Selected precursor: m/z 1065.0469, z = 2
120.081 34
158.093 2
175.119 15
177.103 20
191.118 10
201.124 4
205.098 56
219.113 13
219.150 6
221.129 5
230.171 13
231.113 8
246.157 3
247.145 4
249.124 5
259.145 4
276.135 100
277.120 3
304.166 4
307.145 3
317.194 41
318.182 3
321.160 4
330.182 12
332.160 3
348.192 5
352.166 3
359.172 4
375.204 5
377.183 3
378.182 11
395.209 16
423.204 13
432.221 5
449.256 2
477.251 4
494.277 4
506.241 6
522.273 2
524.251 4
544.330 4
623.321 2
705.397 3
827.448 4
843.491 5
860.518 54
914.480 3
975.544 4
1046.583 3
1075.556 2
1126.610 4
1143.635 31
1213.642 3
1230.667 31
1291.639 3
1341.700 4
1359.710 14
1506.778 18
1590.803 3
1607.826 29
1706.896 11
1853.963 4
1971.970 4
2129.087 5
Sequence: GFAFVTFESPADAK(tmt)DAAR
Estimated confidence: very strong
Mods: a TMT 6/10/11-plex tag on K14; Calculated monoisotopic mass: 2128.0792 Da; Matched intensity: 89%; Backbone bonds with an ion: 15 of 17; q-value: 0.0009; Neutral mass: 2128.079 Da; Order not fixed by the main ion series: G1-F2, A13-K14
Annotated peaks: 120.08 imm(F) | 158.09 y1-NH3 | 175.12 y1 | 177.10 a2 | 191.12 FA-CO internal | 201.12 VT internal | 205.10 b2 | 219.11 FA internal | 219.15 FV-CO internal | 221.13 TF-CO internal | 230.17 intact tag | 231.11 TF-H2O internal | 246.16 y2 | 247.15 FV internal | 249.12 TF internal | 276.14 b3 | 277.12 FE internal | 317.19 y3 | 318.18 AFV internal | 330.18 FVT-H2O internal | 348.19 FVT internal | 395.21 a4 | 423.20 b4 | 432.22 y4 | 494.28 a5 | 522.27 b5 | 544.33 DAK(tmt) internal | 623.32 b6 | 827.45 PADAK(tmt)D internal | 843.49 y6-NH3 | 860.52 y6 | 975.54 y7 | 1046.58 y8 | 1126.61 y9-NH3 | 1143.64 y9 | 1213.64 y10-NH3 | 1230.67 y10 | 1341.70 y11-H2O | 1359.71 y11 | 1506.78 y12 | 1590.80 y13-NH3 | 1607.83 y13 | 1706.90 y14 | 1853.96 y15 | 2129.09 prec

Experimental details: This sample is of Homo sapiens origin. Recorded for this sample: strain: iPSC line with NKX2-1 GFP and SFTPC tdTomato reporters; material: iPSC-derived alveolar epithelial type 2 cells; genotype: doxycycline-inducible KRAS G12D in AAVS1; extract: whole proteome; tmt mix: doxycycline vs vehicle. The proteins had been digested by trypsin. Acquired on Q Exactive HF-X. The peak lists were processed by MaxQuant, which moves fragments of known charge to their 1+ m/z.